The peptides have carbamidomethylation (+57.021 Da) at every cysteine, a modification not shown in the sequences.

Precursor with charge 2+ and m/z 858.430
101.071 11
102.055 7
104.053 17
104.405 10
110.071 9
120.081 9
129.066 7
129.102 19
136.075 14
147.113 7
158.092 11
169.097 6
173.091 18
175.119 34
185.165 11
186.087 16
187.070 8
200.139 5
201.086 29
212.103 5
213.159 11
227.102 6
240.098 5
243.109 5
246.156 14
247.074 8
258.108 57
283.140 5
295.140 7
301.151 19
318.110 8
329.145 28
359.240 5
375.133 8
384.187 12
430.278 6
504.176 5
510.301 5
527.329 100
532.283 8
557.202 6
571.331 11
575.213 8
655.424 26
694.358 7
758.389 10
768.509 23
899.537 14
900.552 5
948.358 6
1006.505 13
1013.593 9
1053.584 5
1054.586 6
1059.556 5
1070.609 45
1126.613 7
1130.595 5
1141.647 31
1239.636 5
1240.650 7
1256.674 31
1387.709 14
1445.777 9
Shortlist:
1. AEGAMDAGNMLKPALAR (0.99)
PTMs: none
Formula: C71H122N22O23S2
Calculated mass: 1714.8495 Da
Bonds covered: 14 of 16
Taxon: Bordetella bronchiseptica
Precursor neutral mass: 1714.845 Da
Order not shown by the fragments: A1-E2, N9-M10
Ion assignments: y5 = 527.33; b3 = 258.11; y10 = 1070.61; y1 = 175.12; y12 = 1256.67; y11 = 1141.65; b2 = 201.09; b4 = 329.15; y6 = 655.42; y7 = 768.51; a4 = 301.15; a2 = 173.09; immonium M = 104.05; y13 = 1387.71; y2 = 246.16; internal GA-CO = 101.07; y11^2 = 571.33; y1-NH3 = 158.09; y15^2 = 758.39; y9 = 1013.59; b6 = 575.21; internal MD = 247.07; internal GAMD = 375.13; internal AMD = 318.11; internal EG = 187.07; immonium E = 102.06; y12-NH3 13C = 1240.65; internal GA = 129.07; y13^2 = 694.36; y10-NH3 13C = 1054.59; b10 = 948.36; y4 = 430.28; internal PA = 169.10; b6-H2O = 557.20; y5-NH3 = 510.30; y10-NH3 = 1053.58; y12-NH3 = 1239.64; internal AGN = 243.11; b3-H2O = 240.10; y3 = 359.24

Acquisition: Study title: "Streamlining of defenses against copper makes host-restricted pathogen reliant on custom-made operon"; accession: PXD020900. Sample species: Bordetella bronchiseptica. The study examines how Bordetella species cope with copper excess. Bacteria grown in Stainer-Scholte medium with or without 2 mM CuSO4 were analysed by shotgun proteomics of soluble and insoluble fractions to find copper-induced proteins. Recorded for this sample: material: cells; medium: Stainer-Scholte medium. Protein digestion was performed with trypsin. Instrument = Q Exactive.